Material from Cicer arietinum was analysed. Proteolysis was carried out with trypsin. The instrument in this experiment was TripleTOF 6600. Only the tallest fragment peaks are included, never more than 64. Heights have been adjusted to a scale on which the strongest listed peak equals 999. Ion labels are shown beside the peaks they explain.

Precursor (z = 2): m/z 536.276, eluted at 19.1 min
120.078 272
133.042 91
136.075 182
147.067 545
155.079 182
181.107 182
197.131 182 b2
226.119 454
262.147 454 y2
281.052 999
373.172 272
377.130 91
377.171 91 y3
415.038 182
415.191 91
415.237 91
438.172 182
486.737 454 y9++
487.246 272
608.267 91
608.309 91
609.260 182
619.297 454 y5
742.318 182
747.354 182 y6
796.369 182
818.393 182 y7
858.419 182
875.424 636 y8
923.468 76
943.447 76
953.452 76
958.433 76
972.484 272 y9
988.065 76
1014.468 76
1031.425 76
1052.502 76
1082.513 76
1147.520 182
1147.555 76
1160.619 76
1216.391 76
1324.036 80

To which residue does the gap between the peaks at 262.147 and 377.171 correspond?
Observed 115.024, residue mass 115.027, matched to aspartate (D).

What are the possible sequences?
1. VPGAQLEDSR (confidence 99%)